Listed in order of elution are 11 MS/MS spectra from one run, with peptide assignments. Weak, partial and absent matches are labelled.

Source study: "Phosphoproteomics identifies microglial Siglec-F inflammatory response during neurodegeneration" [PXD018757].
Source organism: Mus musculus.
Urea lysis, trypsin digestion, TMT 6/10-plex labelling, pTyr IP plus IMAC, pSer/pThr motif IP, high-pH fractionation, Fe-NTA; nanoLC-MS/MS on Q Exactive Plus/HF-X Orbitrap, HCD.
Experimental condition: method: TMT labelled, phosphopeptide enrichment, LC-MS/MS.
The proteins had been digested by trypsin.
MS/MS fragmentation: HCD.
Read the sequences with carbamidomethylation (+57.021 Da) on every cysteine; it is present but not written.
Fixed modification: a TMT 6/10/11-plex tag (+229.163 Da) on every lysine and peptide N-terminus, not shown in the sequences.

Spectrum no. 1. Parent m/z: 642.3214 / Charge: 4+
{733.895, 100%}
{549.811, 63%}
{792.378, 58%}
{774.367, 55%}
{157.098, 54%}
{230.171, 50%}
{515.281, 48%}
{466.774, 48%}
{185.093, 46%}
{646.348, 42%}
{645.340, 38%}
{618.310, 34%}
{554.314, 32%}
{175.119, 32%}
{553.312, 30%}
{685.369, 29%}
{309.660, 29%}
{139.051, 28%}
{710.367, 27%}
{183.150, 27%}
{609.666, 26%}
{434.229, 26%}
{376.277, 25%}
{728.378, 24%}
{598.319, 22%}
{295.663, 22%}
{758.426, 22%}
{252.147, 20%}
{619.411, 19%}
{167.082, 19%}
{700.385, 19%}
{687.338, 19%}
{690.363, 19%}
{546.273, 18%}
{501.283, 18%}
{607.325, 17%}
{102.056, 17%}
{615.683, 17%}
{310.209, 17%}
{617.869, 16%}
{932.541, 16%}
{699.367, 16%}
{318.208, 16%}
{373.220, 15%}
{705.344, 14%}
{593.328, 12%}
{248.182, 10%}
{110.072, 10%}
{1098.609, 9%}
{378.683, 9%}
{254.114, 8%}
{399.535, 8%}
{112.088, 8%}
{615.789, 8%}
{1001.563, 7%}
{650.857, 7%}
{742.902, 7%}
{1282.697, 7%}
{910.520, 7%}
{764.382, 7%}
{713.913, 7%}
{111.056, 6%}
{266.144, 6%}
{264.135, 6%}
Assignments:
- 112.088: R-NH3 immonium
- 175.119: y1
- 230.171: whole tag
- 310.209: y3++
- 399.535: y8+++
- 434.229: b2
- 466.774: y6++
- 501.283: y7-H3PO4++
- 549.811: y8-H3PO4++
- 554.314: b4-CH4SO
- 593.328: y9-H3PO4++
- 618.310: b4
- 619.411: y3
- 685.369: y11-H3PO4++
- 687.338: b5-H2O
- 705.344: b5
- 728.378: b6-CH4SO
- 733.895: y12-H3PO4++
- 758.426: internal PTDSK
- 764.382: a6
- 774.367: b6-H2O
- 792.378: b6
- 932.541: y6
- 1001.563: y7-H3PO4
- 1098.609: y8-H3PO4
- 1282.697: y10-H3PO4
Proposed peptides:
1. M(ox)GPSSSPIPSPSPS(ph)PTDSKR [almost certain, 99%]
Precursor error: +0.5 ppm; Protein's organism: Mus musculus

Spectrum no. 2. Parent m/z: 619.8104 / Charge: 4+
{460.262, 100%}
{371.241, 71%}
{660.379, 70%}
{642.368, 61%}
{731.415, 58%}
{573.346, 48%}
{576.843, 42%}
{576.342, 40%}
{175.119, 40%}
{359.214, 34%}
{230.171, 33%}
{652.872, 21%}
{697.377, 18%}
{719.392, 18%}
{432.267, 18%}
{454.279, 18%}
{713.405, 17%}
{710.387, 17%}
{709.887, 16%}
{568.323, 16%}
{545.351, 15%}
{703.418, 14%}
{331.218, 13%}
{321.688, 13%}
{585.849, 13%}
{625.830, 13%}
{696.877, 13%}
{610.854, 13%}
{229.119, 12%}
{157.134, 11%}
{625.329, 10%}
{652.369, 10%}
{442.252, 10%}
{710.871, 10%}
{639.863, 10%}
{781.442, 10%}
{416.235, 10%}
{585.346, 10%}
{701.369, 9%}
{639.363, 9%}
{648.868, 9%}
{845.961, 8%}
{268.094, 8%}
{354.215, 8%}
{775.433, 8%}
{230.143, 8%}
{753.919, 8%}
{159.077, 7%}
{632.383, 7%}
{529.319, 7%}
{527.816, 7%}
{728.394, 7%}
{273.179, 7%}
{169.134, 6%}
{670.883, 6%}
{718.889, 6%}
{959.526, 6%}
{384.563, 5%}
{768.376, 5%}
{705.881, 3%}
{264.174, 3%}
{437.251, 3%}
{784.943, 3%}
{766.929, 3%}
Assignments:
- 159.077: internal SA
- 175.119: y1
- 229.119: internal ID
- 230.171: whole tag
- 331.218: a1
- 354.215: y3-NH3
- 359.214: b1
- 371.241: y3
- 432.267: a2
- 442.252: b2-H2O
- 454.279: y4-H3PO4
- 460.262: b2
- 527.816: y7-H3PO4++
- 545.351: a3
- 568.323: y5-H3PO4
- 573.346: b3
- 576.342: y8-H3PO4++
- 576.843: y8-H3PO4++ 13C
- 625.329: y8++
- 625.830: y8++ 13C
- 632.383: a4
- 642.368: b4-H2O
- 660.379: b4
- 703.418: a5
- 713.405: b5-H2O
- 731.415: b5
- 959.526: b7
Proposed peptides:
1. ETISAIDTS(ph)PKENT(ph)PVR [highly likely, 85%]
2. ETISAIDT(ph)SPKENT(ph)PVR [less likely, 15%]
The site of the modification is ambiguous.
Precursor error: +2.4 ppm; Protein's organism: Mus musculus

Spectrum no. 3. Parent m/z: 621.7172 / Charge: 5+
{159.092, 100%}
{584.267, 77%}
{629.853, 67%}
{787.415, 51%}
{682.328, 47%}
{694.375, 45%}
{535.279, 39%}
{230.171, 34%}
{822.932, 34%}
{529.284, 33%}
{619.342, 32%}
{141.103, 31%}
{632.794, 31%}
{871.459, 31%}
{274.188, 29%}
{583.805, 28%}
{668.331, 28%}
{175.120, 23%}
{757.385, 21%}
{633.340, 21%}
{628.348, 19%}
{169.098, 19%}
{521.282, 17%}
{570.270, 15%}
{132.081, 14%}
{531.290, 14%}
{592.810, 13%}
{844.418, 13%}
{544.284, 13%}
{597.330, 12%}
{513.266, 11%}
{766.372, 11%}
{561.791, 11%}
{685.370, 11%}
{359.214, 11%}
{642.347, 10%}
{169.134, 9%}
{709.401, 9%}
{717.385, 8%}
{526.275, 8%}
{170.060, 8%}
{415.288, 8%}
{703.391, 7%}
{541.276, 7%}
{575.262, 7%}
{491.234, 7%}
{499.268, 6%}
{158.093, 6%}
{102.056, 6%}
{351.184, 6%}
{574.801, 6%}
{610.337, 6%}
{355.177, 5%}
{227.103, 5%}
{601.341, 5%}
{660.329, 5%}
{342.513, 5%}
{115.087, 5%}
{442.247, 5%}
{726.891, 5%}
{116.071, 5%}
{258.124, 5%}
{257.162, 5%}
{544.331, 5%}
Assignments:
- 102.056: E immonium
- 141.103: internal PA-CO
- 158.093: y1-NH3
- 159.092: W immonium
- 169.098: internal PA
- 175.120: y1
- 227.103: internal EP
- 230.171: whole tag
- 257.162: y2-NH3
- 258.124: internal AW
- 274.188: y2
- 355.177: internal PAW
- 359.214: b1
- 415.288: internal GK
- 442.247: b2-H2O
- 491.234: b6++
- 529.284: b3-H3PO4
- 531.290: y4
- 535.279: b8-H3PO4++
- 541.276: internal PTRGE
- 544.331: internal EGK
- 575.262: b8-H2O++
- 583.805: b9-H3PO4++
- 584.267: b8++
- 601.341: y8++
- 629.853: y9++
- 632.794: b9++
- 633.340: b10-H3PO4++
- 660.329: y5
- 682.328: b10++
- 685.370: y10-H2O++
- 694.375: y10++
- 717.385: b12-H3PO4++
- 757.385: y6
- 766.372: b12++
- 787.415: y11++
- 822.932: y12++
- 844.418: y7
- 871.459: y13++
Proposed peptides:
1. ETS(ph)PTRGEPVPAWEGKSPEQEVR [about even, 60%]
2. ET(ph)SPTRGEPVPAWEGKSPEQEVR [less likely, 35%]
The site of the modification is ambiguous.
Protein's organism: Mus musculus

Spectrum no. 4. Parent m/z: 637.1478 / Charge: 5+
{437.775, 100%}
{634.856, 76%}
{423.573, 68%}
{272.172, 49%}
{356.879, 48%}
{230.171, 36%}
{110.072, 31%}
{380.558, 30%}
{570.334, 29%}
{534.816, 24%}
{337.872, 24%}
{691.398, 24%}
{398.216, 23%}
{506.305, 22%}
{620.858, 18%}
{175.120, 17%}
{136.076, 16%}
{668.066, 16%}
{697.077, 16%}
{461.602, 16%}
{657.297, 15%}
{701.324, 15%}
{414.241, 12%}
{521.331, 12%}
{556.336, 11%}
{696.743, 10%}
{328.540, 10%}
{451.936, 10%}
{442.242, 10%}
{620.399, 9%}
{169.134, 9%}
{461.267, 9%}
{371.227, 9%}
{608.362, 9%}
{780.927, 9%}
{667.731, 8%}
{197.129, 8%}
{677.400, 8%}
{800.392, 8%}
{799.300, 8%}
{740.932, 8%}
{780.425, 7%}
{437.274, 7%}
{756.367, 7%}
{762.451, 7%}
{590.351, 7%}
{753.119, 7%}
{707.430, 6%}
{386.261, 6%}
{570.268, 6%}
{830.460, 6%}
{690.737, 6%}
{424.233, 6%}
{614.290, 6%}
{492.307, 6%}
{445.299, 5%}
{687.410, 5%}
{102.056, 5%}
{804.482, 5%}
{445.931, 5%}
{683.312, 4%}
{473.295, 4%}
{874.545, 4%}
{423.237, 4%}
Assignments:
- 102.056: E immonium
- 110.072: H immonium
- 136.076: Y immonium
- 169.134: internal PV-CO
- 175.120: y1
- 197.129: internal PV
- 230.171: whole tag
- 272.172: y2
- 337.872: b5+++
- 356.879: b6+++
- 380.558: b7+++
- 423.573: b8+++
- 437.775: b4++
- 442.242: y4-H3PO4
- 445.299: internal KS
- 461.267: b9+++
- 461.602: b9+++ 13C
- 506.305: b5++
- 521.331: internal YK
- 534.816: b6++
- 570.334: b7++
- 590.351: internal YKS-H2O
- 608.362: internal YKS
- 614.290: y6-H3PO4
- 620.399: internal VYK
- 634.856: b8++
- 667.731: b12+++
- 668.066: b12+++ 13C
- 691.398: b9++
- 696.743: b13+++
- 697.077: b13+++ 13C
- 701.324: y7-H3PO4
- 707.430: internal VYKS
- 740.932: b10++
- 799.300: y7
- 800.392: y8-H3PO4
- 874.545: b4
Proposed peptides:
1. AKTDHGAEIVYKSPVVSGDTS(ph)PR [highly likely, 90%]
2. AKTDHGAEIVYKSPVVSGDT(ph)SPR [less likely, 10%]
The site of the modification is ambiguous.
Precursor error: +7.5 ppm; Protein's organism: Mus musculus

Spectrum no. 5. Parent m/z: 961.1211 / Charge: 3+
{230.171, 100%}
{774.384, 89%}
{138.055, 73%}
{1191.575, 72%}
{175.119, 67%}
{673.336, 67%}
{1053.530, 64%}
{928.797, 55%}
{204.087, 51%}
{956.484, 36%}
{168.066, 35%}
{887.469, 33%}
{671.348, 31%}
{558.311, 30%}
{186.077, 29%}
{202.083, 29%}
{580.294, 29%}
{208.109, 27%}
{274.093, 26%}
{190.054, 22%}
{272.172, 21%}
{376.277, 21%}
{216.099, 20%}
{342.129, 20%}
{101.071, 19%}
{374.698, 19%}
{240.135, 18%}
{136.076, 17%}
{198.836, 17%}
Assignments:
- 101.071: Q immonium
- 175.119: y1
- 230.171: whole tag
- 272.172: y2
- 558.311: b3
- 671.348: y6
- 673.336: b4
- 774.384: b5
- 887.469: b6
- 956.484: y9
- 1053.530: y10
Proposed peptides:
1. QAEDTISNASSQLSS(ph)PPTSPQSSPR [more likely than not, 65%]
2. QAEDTISNASSQLS(ph)SPPTSPQSSPR [less likely, 10%]
3. QAEDTISNASS(ph)QLSSPPTSPQSSPR [less likely, 5%]
4. QAEDTISNAS(ph)SQLSSPPTSPQSSPR [less likely, 5%]
The site of the modification is ambiguous.
Protein's organism: Mus musculus

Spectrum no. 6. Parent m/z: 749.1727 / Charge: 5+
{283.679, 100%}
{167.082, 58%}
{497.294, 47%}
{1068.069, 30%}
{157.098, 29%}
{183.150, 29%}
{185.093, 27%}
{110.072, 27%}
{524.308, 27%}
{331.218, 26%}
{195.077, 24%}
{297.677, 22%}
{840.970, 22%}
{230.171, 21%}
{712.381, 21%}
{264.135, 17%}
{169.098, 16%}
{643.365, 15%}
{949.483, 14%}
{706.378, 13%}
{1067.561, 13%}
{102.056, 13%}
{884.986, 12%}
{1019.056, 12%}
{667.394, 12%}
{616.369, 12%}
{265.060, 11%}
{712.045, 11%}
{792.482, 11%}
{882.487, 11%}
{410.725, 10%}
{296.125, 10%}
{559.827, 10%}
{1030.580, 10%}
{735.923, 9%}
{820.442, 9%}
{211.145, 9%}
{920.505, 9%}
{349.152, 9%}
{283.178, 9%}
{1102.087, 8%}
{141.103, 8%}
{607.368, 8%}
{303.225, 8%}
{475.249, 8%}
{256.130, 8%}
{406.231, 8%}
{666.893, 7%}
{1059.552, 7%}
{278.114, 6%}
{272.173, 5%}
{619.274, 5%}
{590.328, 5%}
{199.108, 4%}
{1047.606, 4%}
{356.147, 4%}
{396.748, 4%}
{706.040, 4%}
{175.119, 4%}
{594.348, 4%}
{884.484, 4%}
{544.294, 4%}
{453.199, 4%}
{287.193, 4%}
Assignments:
- 102.056: E immonium
- 110.072: H immonium
- 175.119: y1
- 230.171: whole tag
- 256.130: internal ASP
- 272.173: y2
- 303.225: a1
- 331.218: b1
- 356.147: internal PEE
- 396.748: y7++
- 453.199: internal PPEE
- 497.294: b3-H3PO4
- 524.308: y10++
- 559.827: y11++
- 594.348: b4-H3PO4
- 607.368: y5-NH3
- 616.369: y12++
- 666.893: y13++
- 667.394: y13++ 13C
- 792.482: y7
- 820.442: b6-H3PO4
- 840.970: y16++
- 884.484: y17++
- 949.483: b7-H3PO4
- 1019.056: y20++
- 1030.580: y10-NH3
- 1047.606: y10
- 1102.087: y22-H3PO4++
Proposed peptides:
1. TPS(ph)PPEEPSPLPS(ph)PTASPNHTLAPASPAPVRPR [more likely than not, 70%]
2. TPS(ph)PPEEPS(ph)PLPSPTASPNHTLAPASPAPVRPR [less likely, 25%]
The site of the modification is ambiguous.

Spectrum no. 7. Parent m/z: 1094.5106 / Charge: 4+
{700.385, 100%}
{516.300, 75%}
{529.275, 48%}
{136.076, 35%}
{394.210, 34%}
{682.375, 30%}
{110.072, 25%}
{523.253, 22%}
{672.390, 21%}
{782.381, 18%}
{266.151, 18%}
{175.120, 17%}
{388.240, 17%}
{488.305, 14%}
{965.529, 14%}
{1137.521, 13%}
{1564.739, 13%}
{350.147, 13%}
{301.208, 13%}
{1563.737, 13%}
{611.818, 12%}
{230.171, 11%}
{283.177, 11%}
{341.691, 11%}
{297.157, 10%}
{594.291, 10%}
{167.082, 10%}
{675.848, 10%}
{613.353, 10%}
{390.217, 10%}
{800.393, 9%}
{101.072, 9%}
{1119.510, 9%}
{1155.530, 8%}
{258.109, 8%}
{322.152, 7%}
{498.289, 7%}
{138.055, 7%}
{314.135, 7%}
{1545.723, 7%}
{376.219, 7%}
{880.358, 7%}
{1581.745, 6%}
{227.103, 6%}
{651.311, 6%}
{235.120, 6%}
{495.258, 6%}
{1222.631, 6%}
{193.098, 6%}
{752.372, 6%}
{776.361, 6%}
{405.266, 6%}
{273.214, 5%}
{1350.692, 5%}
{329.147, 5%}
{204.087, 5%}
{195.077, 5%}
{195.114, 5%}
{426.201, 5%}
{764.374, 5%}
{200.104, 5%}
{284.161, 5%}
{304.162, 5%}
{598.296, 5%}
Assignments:
- 101.072: Q immonium
- 110.072: H immonium
- 136.076: Y immonium
- 175.120: y1
- 195.114: internal PP
- 200.104: internal AQ
- 227.103: internal PE
- 230.171: whole tag
- 235.120: internal HP
- 258.109: internal QE
- 266.151: internal PPA
- 273.214: a1
- 297.157: internal PAQ
- 301.208: b1
- 304.162: y2
- 314.135: internal TPD
- 322.152: internal HPS
- 329.147: internal AQE
- 350.147: internal PDH
- 388.240: b2
- 394.210: internal PPAQ
- 426.201: internal PAQE
- 488.305: a3
- 498.289: b3-H2O
- 516.300: b3
- 523.253: internal PPAQE
- 529.275: y4
- 594.291: internal PPAQEA
- 598.296: y5-H3PO4
- 613.353: b4
- 672.390: a5
- 682.375: b5-H2O
- 700.385: b5
- 782.381: y7-H3PO4
- 880.358: y7
- 965.529: b8
- 1137.521: y10-H3PO4
- 1222.631: b10
- 1350.692: b12
- 1563.737: y14-H3PO4
- 1564.739: y14-H3PO4 13C
Proposed peptides:
1. ASQPSPPAQEAGYSTLAQSYTPDHPSELPEEPSS(ph)PQER [highly likely, 85%]
Precursor error: +7.5 ppm; Protein's organism: Mus musculus

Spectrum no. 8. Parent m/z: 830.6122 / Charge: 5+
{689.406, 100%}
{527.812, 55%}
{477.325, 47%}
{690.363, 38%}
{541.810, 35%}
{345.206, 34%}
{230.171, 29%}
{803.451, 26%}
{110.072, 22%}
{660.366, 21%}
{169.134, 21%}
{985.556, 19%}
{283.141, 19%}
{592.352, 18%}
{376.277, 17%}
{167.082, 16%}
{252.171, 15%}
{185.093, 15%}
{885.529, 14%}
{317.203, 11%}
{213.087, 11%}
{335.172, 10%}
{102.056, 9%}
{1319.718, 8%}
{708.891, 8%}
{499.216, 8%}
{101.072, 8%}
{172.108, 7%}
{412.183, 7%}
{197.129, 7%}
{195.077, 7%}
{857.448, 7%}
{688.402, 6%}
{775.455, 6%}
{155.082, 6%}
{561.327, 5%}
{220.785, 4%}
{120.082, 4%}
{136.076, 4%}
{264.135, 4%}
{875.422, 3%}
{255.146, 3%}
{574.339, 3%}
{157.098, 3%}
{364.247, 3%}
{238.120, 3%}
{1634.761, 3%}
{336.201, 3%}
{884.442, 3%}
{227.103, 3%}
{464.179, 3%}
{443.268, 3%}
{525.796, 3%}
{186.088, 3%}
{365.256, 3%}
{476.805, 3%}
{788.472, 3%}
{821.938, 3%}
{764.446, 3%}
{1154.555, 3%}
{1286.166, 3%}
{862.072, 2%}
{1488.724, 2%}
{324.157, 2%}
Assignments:
- 101.072: Q immonium
- 102.056: E immonium
- 120.082: F immonium
- 155.082: internal PG
- 157.098: internal SP-CO
- 167.082: internal SP-H2O
- 169.134: internal VP-CO
- 185.093: internal SP
- 186.088: internal GQ
- 197.129: internal VP
- 213.087: internal PD
- 227.103: internal PE
- 230.171: whole tag
- 283.141: internal PGQ
- 317.203: b1
- 324.157: internal PPE
- 336.201: y4-H2O++
- 345.206: y4++
- 376.277: y1
- 412.183: internal PGQE
- 443.268: y6++
- 477.325: y2
- 561.327: b3
- 574.339: y3-H2O
- 592.352: y3
- 689.406: y4
- 690.363: b4
- 775.455: a5
- 788.472: y5
- 803.451: b5
- 885.529: y6
- 985.556: b7-H3PO4
Proposed peptides:
1. SPFEIIS(ph)PPASPPEMTGQRVPSAPGQES(ph)PVPDTK [about even, 40%]
2. SPFEIIS(ph)PPAS(ph)PPEMTGQRVPSAPGQESPVPDTK [less likely, 35%]
3. SPFEIIS(ph)PPASPPEMTGQRVPS(ph)APGQESPVPDTK [less likely, 10%]
The site of the modification is ambiguous.
Protein's organism: Mus musculus

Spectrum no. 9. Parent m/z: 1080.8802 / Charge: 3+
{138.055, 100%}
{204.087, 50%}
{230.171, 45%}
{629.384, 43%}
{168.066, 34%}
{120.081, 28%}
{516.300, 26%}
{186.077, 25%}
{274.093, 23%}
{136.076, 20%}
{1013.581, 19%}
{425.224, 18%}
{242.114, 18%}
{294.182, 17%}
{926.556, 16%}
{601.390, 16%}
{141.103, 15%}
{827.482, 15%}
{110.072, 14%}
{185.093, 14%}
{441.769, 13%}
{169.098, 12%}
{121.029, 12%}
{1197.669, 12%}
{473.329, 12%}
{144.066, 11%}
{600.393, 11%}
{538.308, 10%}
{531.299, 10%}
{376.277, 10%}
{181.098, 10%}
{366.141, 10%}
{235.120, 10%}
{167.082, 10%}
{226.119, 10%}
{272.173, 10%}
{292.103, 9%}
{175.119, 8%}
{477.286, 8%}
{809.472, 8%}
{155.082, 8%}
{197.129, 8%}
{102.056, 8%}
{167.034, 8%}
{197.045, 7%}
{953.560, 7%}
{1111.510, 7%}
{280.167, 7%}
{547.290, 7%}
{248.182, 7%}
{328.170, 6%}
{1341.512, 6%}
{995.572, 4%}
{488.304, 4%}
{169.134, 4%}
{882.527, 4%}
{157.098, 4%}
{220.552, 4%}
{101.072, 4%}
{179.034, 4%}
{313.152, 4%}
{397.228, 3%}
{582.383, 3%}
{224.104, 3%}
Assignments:
- 101.072: Q immonium
- 102.056: E immonium
- 110.072: H immonium
- 136.076: Y immonium
- 185.093: y2-H3PO4
- 230.171: whole tag
- 242.114: y3-H3PO4
- 294.182: internal PPV
- 328.170: internal PVM
- 425.224: internal PPVM
- 488.304: a3
- 516.300: b3
- 538.308: internal PPVMI
- 601.390: a4
- 629.384: b4
- 809.472: b6-H2O
- 827.482: b6
- 926.556: b7
- 995.572: b8-H2O
- 1013.581: b8
- 1111.510: y10-H3PO4
- 1197.669: b10
Proposed peptides:
1. GTQLPTVSPSPPVMIPTVPHTEYIEGS(ph)P [more likely than not, 80%]

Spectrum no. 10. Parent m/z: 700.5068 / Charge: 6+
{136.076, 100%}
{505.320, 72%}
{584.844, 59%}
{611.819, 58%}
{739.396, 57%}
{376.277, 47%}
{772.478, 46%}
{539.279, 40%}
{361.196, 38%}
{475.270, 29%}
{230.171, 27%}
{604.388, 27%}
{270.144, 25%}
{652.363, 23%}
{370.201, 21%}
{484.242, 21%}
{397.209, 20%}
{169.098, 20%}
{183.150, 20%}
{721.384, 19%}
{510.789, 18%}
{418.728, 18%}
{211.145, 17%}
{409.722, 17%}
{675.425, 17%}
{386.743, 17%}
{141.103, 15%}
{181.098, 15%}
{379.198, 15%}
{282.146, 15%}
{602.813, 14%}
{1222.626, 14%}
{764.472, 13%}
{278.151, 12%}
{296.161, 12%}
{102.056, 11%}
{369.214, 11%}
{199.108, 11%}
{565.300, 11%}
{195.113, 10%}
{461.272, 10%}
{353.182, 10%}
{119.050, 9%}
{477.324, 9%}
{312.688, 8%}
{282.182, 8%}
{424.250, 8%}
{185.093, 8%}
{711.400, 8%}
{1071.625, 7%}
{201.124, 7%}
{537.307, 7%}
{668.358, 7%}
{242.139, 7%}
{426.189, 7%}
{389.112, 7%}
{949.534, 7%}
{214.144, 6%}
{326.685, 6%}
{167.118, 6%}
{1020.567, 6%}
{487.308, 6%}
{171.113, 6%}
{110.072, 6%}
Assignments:
- 102.056: E immonium
- 110.072: H immonium
- 136.076: Y immonium
- 141.103: internal PA-CO
- 167.118: internal PP-CO
- 169.098: internal PA
- 171.113: internal AV
- 181.098: internal PT-H2O
- 183.150: internal PL-CO
- 185.093: internal SP
- 195.113: internal PP
- 199.108: internal PT
- 201.124: internal LS
- 211.145: internal PL
- 230.171: whole tag
- 270.144: b3++
- 278.151: internal PPT-H2O
- 282.182: internal PLA
- 296.161: internal PPT
- 326.685: b4++
- 361.196: b5-H2O++
- 369.214: internal SPLA
- 370.201: b5++
- 376.277: y1
- 386.743: y5++
- 397.209: internal PPTT
- 409.722: b6-H2O++
- 418.728: b6++
- 424.250: b2
- 475.270: b7++
- 484.242: internal PLASD
- 487.308: y2-H2O
- 505.320: y2
- 510.789: b8++
- 539.279: b3
- 565.300: internal PPTTPA
- 584.844: y9++
- 602.813: b10-H2O++
- 604.388: y3
- 611.819: b10++
- 652.363: b4
- 668.358: b11++
- 675.425: y4
- 711.400: a5
- 721.384: b5-H2O
- 739.396: b5
- 772.478: y5
- 949.534: b7
- 1020.567: b8
- 1071.625: y8
- 1222.626: b10
Proposed peptides:
1. GHDLSPLASDILTNTS(ph)GSM(ox)DEGDDYLPPTTPAVEK [less likely, 25%]
2. GHDLSPLASDILTNTSGS(ph)M(ox)DEGDDYLPPTTPAVEK [less likely, 20%]
3. GHDLSPLASDILT(ph)NTSGSM(ox)DEGDDYLPPTTPAVEK [less likely, 15%]
4. GHDLSPLASDILTNT(ph)SGSM(ox)DEGDDYLPPTTPAVEK [less likely, 15%]
The site of the modification is ambiguous.

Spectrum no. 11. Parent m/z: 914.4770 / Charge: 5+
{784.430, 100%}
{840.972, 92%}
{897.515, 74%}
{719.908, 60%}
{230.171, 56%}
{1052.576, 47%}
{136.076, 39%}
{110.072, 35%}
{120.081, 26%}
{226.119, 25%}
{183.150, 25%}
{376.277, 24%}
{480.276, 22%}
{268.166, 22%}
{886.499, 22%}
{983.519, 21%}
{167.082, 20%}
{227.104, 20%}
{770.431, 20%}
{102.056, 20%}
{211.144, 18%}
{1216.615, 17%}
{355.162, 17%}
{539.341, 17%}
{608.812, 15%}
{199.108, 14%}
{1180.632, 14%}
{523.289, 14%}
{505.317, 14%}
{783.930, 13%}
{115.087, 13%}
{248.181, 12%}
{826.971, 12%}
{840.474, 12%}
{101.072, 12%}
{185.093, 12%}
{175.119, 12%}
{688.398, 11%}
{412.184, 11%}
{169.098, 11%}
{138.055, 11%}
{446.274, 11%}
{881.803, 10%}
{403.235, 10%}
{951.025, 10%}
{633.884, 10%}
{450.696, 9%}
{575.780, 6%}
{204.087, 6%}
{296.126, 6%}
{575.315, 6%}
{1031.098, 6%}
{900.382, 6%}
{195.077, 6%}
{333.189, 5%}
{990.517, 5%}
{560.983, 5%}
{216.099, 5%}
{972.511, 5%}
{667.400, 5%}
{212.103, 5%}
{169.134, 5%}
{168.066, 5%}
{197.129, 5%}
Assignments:
- 101.072: Q immonium
- 102.056: E immonium
- 110.072: H immonium
- 136.076: Y immonium
- 169.098: internal AP
- 175.119: y1
- 183.150: internal LP-CO
- 199.108: internal PT
- 211.144: internal LP
- 216.099: internal GAS
- 226.119: internal PQ
- 227.104: internal EP
- 230.171: whole tag
- 268.166: internal PLG
- 333.189: y3
- 355.162: internal EPQ
- 412.184: internal PQEG
- 446.274: y4
- 480.276: b10+++
- 505.317: b5++
- 523.289: b11+++
- 560.983: b12+++
- 575.315: y5
- 575.780: y10++
- 633.884: b8++
- 688.398: y6
- 719.908: b10++
- 784.430: b11++
- 840.972: b12++
- 886.499: y8
- 897.515: b13++
- 1031.098: b16++
- 1052.576: y10-H3PO4
- 1180.632: y12-H3PO4
Proposed peptides:
1. GVHKEGSLGDELLPLGYAEPEPQEGASAGAPS(ph)PTLELASR [highly likely, 90%]
Precursor error: +13.1 ppm; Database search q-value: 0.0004; Protein's organism: Mus musculus